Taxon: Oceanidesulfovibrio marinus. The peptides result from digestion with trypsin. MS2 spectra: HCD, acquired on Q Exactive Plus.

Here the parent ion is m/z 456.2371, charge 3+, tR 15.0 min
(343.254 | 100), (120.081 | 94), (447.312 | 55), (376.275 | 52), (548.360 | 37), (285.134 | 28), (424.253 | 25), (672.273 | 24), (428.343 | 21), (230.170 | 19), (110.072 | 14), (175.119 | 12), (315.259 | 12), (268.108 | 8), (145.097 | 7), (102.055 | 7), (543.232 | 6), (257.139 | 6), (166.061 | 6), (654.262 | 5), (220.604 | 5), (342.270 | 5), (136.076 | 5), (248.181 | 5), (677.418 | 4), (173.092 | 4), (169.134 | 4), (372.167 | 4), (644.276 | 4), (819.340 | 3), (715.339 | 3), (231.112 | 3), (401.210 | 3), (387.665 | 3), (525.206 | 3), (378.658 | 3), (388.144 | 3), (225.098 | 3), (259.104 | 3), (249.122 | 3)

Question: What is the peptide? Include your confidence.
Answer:
  FHSGNEFTAK[TMT6plex] (almost certain, 99%)

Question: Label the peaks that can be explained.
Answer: immonium E = 102.055, immonium H = 110.072, immonium F = 120.081, internal-TA-CO = 145.097, internal-TA = 173.092, internal-HS = 225.098, whole tag = 230.170, internal-FT-H2O = 231.112, internal-FT = 249.122, a2 = 257.139, internal-SGN = 259.104, b2 = 285.134, b3 = 372.167, y1 = 376.275, internal-SGNE = 388.144, y2 = 447.312, b5 = 543.232, y3 = 548.360, a6 = 644.276, b6-H2O = 654.262, b6 = 672.273, y4-H2O = 677.418, b7 = 819.340

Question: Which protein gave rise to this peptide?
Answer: ABC transporter substrate-binding protein (DQK91_19555, A0A6P1ZEQ2), residues 92 to 101.

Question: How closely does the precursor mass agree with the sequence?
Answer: The error is +1.1 ppm, given a calculated m/z of 456.2366.

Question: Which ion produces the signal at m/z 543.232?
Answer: Ion: b5. m/z: 543.232. Corresponds to the first 5 residues (FHSGN), charge 1+.